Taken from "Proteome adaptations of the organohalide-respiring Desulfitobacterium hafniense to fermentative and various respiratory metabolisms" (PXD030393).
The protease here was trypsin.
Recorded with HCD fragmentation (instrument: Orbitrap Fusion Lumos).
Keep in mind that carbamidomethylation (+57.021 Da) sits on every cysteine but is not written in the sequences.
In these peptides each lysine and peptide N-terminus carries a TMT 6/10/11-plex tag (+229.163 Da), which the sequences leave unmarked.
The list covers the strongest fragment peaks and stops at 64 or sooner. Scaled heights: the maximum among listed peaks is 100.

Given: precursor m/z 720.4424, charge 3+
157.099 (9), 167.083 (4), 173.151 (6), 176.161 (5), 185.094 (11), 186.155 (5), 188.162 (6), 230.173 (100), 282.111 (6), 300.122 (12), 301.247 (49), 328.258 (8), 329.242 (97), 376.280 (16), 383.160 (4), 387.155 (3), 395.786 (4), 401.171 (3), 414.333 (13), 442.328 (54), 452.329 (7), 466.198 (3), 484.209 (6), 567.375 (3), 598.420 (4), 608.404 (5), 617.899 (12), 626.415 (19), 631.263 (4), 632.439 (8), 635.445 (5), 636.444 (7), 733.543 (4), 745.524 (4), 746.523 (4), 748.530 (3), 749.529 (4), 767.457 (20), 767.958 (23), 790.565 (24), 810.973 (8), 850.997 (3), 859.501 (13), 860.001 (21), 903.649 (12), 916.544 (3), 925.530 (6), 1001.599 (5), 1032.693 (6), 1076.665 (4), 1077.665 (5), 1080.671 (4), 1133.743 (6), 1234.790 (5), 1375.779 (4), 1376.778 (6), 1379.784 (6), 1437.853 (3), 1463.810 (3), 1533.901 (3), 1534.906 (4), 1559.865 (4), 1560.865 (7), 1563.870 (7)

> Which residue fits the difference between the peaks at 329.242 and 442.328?
It works out to 113.086, which fits leucine or isoleucine (L/I) (residue mass 113.084).

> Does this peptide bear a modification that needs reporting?
No reportable modification.

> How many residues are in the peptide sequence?
14 residues.

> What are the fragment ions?
376.28  y1
733.54  y2
790.57  y3
395.79  y3²⁺
903.65  y4
452.33  y4²⁺
1032.69  y5
1133.74  y6
567.38  y6²⁺
1234.79  y7
617.90  y7²⁺
1533.90  y10
767.46  y10²⁺
810.97  y11²⁺
859.50  y12²⁺
329.24  b1
442.33  b2
626.42  b4
925.53  b7
608.40  b4-H2O
301.25  a1
414.33  a2
598.42  a4
157.10  int PS-CO
167.08  int PS-H2O
185.09  int PS
282.11  int PSD-H2O
300.12  int PSD
387.16  int SPSD
401.17  int PSDT
484.21  int PSPSD
631.26  int PSDTTE
230.17  tag ion
767.96  y10²⁺ isotope
860.00  y12²⁺ isotope
1534.91  y10 isotope

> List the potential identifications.
VIPSPSDTTEIGKK
Certainty: almost certain

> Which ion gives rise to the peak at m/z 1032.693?
Assignment for m/z 1032.693: y5, i.e. the last 5 residues (EIGKK), charge 1+.

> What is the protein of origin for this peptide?
tryptophan synthase (Dhaf_0861, B8FX38), residues 184 to 197.

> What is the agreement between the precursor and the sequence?
Using the theoretical m/z of 720.4345, one obtains an error of +10.9 ppm.